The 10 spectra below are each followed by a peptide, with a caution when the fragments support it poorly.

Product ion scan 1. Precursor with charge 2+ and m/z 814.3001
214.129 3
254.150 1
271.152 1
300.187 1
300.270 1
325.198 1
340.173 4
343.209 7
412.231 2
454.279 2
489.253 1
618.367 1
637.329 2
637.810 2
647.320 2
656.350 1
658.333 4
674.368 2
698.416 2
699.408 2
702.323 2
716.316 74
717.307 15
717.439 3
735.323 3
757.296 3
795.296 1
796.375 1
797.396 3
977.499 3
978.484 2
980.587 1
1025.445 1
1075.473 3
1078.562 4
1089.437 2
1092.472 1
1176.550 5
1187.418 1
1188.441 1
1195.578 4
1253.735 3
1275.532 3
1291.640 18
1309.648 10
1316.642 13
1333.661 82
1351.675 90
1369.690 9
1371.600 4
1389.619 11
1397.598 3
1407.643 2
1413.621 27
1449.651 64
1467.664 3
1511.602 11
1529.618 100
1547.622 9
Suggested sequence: not identified
Neutral mass: 1626.586 Da

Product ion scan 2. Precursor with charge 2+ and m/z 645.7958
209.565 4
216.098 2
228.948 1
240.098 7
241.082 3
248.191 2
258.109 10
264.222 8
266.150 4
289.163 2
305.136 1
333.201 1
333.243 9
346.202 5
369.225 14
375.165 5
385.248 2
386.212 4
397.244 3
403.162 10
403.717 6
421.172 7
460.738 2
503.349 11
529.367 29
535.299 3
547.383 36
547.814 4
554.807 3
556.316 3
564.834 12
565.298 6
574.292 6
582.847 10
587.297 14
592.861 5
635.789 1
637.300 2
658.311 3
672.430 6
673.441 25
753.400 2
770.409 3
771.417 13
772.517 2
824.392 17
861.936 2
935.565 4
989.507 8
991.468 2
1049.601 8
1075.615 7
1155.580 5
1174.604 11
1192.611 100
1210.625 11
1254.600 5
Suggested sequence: none found
Neutral mass: 1289.577 Da

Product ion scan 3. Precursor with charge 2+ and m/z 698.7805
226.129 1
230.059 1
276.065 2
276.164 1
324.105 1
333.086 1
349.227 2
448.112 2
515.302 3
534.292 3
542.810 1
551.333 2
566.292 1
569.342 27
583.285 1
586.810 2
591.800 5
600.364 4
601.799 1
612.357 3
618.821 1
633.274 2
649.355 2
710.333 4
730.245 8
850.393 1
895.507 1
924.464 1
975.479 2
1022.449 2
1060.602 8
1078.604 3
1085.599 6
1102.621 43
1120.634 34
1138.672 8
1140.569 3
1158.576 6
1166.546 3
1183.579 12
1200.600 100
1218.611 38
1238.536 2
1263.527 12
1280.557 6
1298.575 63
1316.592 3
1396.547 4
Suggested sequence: S(+79.97)RAY(+79.97)M(+15.99)PPRSR
Conf.: 35%
Runners-up: S(+79.97)RAYM(+15.99)PPRS(+79.97)R (15%)
Same sequence; the site is what is uncertain.
Neutral mass: 1395.546 Da
Labelled peaks under the best match:
515.302  y4
612.357  y5
324.105  b2
226.129  b2-H3PO4

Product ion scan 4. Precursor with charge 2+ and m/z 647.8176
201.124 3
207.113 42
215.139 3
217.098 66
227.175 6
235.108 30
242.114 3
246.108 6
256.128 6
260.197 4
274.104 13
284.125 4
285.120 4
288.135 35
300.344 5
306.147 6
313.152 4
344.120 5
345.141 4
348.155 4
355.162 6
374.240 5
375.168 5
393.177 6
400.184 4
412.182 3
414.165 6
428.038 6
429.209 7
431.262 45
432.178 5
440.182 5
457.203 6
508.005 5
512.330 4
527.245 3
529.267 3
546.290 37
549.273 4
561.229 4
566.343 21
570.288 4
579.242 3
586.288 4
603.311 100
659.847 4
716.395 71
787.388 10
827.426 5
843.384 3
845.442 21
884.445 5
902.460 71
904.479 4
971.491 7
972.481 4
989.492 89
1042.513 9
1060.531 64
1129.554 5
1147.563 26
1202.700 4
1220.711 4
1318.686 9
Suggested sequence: unidentified
Neutral mass: 1293.621 Da

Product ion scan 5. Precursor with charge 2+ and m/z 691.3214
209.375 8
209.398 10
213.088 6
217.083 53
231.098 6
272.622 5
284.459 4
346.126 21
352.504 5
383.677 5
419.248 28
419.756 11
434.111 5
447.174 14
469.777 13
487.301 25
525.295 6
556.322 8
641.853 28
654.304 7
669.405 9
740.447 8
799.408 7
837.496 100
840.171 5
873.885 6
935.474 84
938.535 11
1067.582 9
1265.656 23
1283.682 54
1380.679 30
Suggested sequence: none found
Neutral mass: 1380.628 Da

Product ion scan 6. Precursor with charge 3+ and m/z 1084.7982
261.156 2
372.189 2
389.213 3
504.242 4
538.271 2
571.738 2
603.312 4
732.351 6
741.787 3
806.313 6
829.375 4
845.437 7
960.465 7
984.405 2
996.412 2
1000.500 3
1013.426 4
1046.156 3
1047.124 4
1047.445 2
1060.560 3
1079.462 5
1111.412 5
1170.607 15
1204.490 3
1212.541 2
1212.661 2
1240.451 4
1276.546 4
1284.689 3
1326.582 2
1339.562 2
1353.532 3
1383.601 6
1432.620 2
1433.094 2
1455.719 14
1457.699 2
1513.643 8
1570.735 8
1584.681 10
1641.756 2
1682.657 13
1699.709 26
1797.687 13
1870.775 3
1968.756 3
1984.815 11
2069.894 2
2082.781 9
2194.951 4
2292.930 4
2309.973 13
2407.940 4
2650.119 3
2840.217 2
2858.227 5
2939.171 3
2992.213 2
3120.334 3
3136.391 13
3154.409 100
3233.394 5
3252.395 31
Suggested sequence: no peptide assigned
Neutral mass: 3251.373 Da

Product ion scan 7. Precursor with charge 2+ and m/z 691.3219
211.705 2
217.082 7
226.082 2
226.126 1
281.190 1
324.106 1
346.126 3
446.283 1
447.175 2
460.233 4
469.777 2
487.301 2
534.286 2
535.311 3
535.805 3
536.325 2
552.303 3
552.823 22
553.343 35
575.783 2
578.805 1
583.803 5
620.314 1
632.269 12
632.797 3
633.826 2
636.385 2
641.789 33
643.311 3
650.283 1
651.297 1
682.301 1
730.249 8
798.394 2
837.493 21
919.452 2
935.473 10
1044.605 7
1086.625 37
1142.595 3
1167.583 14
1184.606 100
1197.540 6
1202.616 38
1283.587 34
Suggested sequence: unidentified
Neutral mass: 1380.629 Da

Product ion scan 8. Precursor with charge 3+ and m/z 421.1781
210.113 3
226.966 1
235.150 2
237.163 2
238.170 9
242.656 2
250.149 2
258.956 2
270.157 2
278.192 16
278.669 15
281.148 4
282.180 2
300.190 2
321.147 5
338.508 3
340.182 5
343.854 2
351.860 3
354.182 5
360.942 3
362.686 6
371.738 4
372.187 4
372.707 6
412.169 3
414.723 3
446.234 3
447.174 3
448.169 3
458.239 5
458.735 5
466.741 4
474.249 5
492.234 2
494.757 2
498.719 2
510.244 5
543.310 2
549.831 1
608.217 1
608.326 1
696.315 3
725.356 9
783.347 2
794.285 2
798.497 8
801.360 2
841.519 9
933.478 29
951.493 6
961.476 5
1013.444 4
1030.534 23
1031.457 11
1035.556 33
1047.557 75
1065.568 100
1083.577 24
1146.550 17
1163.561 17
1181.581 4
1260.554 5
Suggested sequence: no reliable match
Neutral mass: 1260.512 Da

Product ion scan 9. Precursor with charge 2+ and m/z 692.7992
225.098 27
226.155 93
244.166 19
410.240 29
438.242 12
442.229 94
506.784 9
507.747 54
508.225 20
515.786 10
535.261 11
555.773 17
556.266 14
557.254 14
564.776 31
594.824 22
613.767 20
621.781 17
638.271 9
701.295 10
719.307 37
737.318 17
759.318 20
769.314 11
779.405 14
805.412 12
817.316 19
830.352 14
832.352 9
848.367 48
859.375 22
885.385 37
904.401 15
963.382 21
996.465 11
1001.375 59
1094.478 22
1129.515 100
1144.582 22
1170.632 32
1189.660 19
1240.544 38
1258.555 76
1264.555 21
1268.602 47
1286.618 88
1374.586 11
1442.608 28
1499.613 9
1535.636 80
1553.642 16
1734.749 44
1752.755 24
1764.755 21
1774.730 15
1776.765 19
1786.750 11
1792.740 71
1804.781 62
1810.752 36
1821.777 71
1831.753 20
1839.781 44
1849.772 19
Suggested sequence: no peptide assigned
Neutral mass: 1383.584 Da

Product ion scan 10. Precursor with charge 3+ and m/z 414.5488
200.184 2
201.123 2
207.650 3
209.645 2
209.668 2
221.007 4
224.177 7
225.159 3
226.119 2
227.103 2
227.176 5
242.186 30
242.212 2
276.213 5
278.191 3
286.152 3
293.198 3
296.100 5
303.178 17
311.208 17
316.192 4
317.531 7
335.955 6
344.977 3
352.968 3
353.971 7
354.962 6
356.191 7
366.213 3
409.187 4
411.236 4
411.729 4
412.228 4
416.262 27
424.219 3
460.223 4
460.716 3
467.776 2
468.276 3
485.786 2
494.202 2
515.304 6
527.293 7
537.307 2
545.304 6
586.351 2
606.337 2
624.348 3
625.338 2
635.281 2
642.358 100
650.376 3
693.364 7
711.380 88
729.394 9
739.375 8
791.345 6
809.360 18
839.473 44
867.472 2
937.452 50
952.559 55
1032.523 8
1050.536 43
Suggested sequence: none found
Neutral mass: 1240.625 Da

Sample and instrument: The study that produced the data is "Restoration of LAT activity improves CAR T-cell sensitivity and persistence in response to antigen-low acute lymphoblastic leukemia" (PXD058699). Species: Homo sapiens. Digestion protease: trypsin. Spectra were acquired on Q Exactive HF-X. Fragment peaks have been charge-reduced to 1+ wherever their charge could be determined.